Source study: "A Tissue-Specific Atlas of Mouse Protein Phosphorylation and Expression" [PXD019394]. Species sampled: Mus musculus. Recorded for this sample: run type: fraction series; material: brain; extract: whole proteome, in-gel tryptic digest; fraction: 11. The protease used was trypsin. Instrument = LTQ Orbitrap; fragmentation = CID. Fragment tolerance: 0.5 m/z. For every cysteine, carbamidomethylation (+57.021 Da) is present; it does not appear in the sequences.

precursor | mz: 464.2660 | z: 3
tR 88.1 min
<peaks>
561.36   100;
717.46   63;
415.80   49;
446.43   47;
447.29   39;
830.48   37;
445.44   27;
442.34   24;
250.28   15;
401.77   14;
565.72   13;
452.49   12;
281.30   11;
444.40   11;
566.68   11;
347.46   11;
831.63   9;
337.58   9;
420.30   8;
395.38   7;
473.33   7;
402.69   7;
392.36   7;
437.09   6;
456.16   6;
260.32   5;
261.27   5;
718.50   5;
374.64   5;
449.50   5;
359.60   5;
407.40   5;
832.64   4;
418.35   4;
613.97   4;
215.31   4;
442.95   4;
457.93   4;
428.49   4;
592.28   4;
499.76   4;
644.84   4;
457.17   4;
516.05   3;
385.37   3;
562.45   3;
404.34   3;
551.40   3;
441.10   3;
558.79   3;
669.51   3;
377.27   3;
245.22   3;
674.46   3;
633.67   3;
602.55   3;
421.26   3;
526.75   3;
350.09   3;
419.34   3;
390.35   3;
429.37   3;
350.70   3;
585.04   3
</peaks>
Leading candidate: LFLVEDLVDSLK
Confidence: near certain
Chemical formula: C65H107N13O20; Bonds covered: 7 of 11; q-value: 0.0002; Protein: Reticulon-3 (Rtn3, Q9ES97); Organism: Mus musculus; Observed mass: 1389.776 Da
Annotated peaks:
y2 260.32
y5(2+) 281.30
y6(2+) 337.58
y3 347.46
y7(2+) 395.38
b7(2+) 415.80
b4 473.33
y5 561.36
y5 13C 562.45
y10(2+) 565.72
y6 674.46
b6 717.46
b6 13C 718.50
b7 830.48
b7 13C 831.63